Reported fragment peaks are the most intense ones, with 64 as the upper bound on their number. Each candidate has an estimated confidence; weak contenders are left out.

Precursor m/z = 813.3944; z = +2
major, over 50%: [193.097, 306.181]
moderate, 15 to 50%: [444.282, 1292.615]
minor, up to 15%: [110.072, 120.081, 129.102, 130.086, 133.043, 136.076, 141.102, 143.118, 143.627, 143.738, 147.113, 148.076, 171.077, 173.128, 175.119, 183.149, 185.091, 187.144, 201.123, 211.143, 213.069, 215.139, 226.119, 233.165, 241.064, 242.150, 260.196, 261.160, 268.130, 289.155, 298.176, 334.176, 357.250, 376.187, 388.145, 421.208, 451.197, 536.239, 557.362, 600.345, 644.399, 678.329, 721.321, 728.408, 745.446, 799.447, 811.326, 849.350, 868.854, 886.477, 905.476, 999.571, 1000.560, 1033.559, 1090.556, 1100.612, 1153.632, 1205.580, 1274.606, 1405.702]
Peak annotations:
147.113 → y1 +K
260.196 → y2 +L
357.250 → y3 +P
444.282 → y4 +S
557.362 → y5 +I
644.399 → y6 +S
745.446 → y7 +T
905.476 → y8 +C[+57.0215]
1090.556 → y10 +GQ
1205.580 → y11 +D
1292.615 → y12 +S
1405.702 → y13 +I
334.176 → b2 +[+57.0215]-YI
421.208 → b3 +S
536.239 → b4 +D
721.321 → b6 +GQ
129.102 → y1-18
130.086 → y1-17
1274.606 → y12-18
193.097 → a1
306.181 → a2
173.128 → int IS-28
183.149 → int PL-28
185.091 → int SP
201.123 → int IS
211.143 → int PL
298.176 → int ISP
388.145 → int SDGQ
133.043 → C(cam) immonium
136.076 → Y immonium
Candidate: [+57.0215]-YISDGQC[+57.0215]TSISPLK
Certainty: 80%
Alternative assignments: anything else (confidence 20%)
Precursor neutral mass: 1624.774 Da

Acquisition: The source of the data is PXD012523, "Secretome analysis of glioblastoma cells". Taxon: Homo sapiens. Experimental condition: strain: LN308 glioblastoma cell line; material: conditioned medium (secretome); medium: serum-free DMEM; extract: ethanol-precipitated proteins, tryptic digest. The peptides result from digestion with trypsin. Fragmentation was carried out by HCD, with Q Exactive as the instrument.